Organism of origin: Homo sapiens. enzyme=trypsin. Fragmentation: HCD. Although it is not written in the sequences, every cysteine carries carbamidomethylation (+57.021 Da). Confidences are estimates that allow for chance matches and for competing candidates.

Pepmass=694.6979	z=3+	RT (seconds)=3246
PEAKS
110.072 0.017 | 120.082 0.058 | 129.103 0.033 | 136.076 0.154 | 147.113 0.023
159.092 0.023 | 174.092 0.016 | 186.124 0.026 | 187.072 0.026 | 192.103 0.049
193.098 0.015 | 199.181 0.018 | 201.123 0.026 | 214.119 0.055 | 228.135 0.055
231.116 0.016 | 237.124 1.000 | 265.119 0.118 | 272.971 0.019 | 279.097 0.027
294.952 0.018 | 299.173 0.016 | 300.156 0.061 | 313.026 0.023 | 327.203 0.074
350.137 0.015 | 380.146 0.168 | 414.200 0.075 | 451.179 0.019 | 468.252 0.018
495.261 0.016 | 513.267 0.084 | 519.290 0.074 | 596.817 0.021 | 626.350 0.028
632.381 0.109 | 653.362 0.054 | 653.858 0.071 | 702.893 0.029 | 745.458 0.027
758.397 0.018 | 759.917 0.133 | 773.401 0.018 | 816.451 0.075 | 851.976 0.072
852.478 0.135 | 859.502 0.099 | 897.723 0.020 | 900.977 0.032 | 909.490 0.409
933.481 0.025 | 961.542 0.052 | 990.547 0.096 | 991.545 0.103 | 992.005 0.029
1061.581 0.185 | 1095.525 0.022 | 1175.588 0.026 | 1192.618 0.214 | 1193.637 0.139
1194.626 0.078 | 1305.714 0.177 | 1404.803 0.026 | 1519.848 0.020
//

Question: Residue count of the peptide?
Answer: 18 residues.

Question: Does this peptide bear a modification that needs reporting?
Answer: Nope.

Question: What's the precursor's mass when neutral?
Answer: 2081.072 Da, found by subtracting 1.00728 from the m/z and multiplying the difference by 3.

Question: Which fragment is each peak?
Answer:
- 147.113: y1
- 519.290: y4
- 632.381: y5
- 745.458: y6
- 859.502: y7
- 990.547: y8
- 1061.581: y9
- 1192.618: y10
- 596.817: y10 2+
- 1305.714: y11
- 653.362: y11 2+
- 702.893: y12 2+
- 759.917: y13 2+
- 816.451: y14 2+
- 851.976: y15 2+
- 909.490: y16 2+
- 265.119: b2
- 380.146: b3
- 451.179: b4
- 129.103: y1-H2O
- 1175.588: y10-NH3
- 900.977: y16-NH3 2+
- 237.124: a2
- 186.124: int NV-CO
- 187.072: int DA
- 201.123: int IS
- 214.119: int NV
- 228.135: int LN
- 279.097: int YD
- 299.173: int ALN
- 300.156: int DAL
- 327.203: int LNV
- 350.137: int YDA
- 414.200: int DALN
- 136.076: imm Y
- 653.858: y11 2+ iso1
- 852.478: y15 2+ iso1
- 991.545: y8 iso1

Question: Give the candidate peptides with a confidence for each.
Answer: TYDALNVLMAMNIISREK
Assignment confidence: very high

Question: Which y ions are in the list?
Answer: y1, y4, y5, y6, y7, y8, y9, y10, y11, y12, y13, y14, y15 and y16.